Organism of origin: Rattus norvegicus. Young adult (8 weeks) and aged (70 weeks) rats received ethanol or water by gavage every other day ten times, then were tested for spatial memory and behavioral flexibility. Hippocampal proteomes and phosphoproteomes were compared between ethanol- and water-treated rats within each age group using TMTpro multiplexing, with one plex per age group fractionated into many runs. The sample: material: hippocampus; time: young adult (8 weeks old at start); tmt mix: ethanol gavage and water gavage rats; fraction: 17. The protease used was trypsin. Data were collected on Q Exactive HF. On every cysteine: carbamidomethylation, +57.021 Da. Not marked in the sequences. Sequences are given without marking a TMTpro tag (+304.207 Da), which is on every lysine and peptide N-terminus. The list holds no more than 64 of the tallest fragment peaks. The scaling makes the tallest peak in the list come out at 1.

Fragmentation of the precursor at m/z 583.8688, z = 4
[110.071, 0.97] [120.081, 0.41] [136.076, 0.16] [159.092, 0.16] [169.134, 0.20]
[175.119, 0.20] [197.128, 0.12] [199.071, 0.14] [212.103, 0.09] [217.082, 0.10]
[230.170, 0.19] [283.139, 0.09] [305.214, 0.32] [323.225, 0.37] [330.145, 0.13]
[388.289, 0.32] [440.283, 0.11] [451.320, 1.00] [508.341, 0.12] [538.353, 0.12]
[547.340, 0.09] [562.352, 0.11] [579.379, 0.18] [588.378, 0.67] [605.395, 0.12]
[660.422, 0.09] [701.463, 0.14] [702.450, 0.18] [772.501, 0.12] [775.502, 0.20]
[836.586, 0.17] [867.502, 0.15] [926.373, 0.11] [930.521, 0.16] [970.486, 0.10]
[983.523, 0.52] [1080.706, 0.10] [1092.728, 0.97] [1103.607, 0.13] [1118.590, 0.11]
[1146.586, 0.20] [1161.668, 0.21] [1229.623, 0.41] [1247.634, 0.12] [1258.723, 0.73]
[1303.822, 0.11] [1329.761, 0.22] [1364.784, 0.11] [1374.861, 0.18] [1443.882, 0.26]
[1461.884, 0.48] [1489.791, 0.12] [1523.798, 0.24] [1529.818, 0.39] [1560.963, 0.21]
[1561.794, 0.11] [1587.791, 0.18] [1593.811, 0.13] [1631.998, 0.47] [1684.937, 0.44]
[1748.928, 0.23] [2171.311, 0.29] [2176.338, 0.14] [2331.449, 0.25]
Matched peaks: 451.320 y1 +K, 588.378 y2 +H, 701.463 y3 +L, 772.501 y4 +A, 547.340 b2 +EL, 660.422 b3 +L, 1092.728 b4 +K, 1303.822 b6 +PN, 1374.861 b7 +A, 1461.884 b8 +S, 1560.963 b9 +V, 1631.998 b10 +A, 538.353 b4-NH3++, 1443.882 b8-H2O, 283.139 internal PNA, 110.071 H immonium, 305.214 whole tag
Proposed peptides:
#1 ELLKPNASVALHK (very high)
Mods: only the fixed ones; Elemental formula: C88[13C]21H185N21[15N]6O27; Calculated mass: 2331.4460 Da; Share of listed intensity explained: 39%; Bonds covered: 10 of 12; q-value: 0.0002; Species: Rattus norvegicus; Neutral mass: 2331.446 Da